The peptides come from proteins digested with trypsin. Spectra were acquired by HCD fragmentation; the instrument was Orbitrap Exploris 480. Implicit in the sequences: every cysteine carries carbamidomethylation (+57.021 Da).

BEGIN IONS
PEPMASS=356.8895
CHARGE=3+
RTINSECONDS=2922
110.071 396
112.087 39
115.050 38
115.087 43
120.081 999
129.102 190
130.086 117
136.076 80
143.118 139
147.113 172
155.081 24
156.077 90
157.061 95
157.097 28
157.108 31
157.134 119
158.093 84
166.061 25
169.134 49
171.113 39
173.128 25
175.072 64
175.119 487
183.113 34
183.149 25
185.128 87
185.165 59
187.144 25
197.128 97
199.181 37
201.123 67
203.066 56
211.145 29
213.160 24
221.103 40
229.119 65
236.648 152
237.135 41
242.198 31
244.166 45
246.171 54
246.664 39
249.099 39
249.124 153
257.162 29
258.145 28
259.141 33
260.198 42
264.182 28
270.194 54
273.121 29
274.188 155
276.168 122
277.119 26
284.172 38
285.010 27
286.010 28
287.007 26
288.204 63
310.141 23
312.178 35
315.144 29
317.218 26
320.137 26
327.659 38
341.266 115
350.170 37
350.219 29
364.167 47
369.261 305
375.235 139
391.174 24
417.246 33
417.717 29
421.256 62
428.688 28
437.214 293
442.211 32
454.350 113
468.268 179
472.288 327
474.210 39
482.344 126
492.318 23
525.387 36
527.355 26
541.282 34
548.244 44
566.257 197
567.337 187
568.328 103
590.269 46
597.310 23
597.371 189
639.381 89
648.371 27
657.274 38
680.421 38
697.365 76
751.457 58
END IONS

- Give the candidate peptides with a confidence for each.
  * RIVIDPVTR (99%)

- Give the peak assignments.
  175.119 -> y1, 276.168 -> y2, 375.235 -> y3, 472.288 -> y4, 236.648 -> y4(2+), 270.194 -> b2, 369.261 -> b3, 482.344 -> b4, 597.371 -> b5, 157.108 -> y1-H2O, 158.093 -> y1-NH3, 259.141 -> y2-NH3, 242.198 -> a2, 341.266 -> a3, 454.350 -> a4, 112.087 -> imm R-NH3

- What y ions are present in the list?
  y1, y2, y3 and y4.

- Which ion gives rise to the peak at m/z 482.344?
  m/z 482.344 is labelled b4, which refers to the first 4 residues (RIVI), charge 1+.

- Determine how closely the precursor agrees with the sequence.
  Referenced to the computed m/z of 356.8890, the error is +1.4 ppm.